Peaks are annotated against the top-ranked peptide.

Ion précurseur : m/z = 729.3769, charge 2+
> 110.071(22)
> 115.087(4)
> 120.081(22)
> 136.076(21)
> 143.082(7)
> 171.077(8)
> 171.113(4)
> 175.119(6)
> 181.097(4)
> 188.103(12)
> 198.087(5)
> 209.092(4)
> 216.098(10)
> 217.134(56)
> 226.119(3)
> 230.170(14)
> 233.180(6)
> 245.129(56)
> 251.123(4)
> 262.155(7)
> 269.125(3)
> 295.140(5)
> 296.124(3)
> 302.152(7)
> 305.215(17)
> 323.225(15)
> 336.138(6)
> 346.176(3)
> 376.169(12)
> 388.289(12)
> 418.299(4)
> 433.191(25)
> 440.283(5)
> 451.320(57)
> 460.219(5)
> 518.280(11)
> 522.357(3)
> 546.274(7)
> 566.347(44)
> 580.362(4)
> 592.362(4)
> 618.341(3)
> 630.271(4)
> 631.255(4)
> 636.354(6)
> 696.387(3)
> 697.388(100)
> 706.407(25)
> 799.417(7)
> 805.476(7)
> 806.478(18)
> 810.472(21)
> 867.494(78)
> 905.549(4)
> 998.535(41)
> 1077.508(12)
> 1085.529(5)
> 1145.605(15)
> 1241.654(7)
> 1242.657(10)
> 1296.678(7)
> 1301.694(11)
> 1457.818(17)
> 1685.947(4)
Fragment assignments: 451.320 [y1 +K[TMTpro]]; 566.347 [y2 +D]; 697.388 [y3 +M]; 810.472 [y4 +I]; 867.494 [y5 +G]; 998.535 [y6 +M]; 1145.605 [y7 +F]; 1242.657 [y8 +P]; 216.098 [b2 +NT]; 460.219 [b4 +PF]; 198.087 [b2-H2O]; 295.140 [b3-H2O]; 296.124 [b3-NH3]; 630.271 [b6-H2O]; 631.255 [b6-NH3]; 188.103 [a2]; 171.113 [GI internal]; 217.134 [PF-CO internal]; 245.129 [PF internal]; 302.152 [MGI internal]; 336.138 [FMG internal]; 346.176 [TPF internal]; 376.169 [PFM internal]; 433.191 [PFMG internal]; 546.274 [PFMGI internal]; 120.081 [immonium F]; 305.215 [tag ion]
Best match: NTPFMGIMDK[TMTpro], probability 99%
Molecular formula: C58[13C]7H105N13[15N]2O18S2
Calculated monoisotopic mass: 1456.7379 Da
Precursor mass error: +0.9 ppm
Share of listed intensity explained: 67%
Protein: Protein TANC1 (Tanc1, Q6F6B3)
Taxon: Rattus norvegicus
Precursor neutral mass: 1456.739 Da
Order not fixed by the main ion series: N1-T2

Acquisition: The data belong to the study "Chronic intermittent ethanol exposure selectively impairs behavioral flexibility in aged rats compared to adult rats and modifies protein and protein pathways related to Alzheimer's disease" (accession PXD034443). The sample is from Rattus norvegicus. The sample: material: hippocampus; time: young adult (8 weeks old at start); tmt mix: ethanol gavage and water gavage rats; fraction: 3. Protease: trypsin. Data acquired on Q Exactive HF.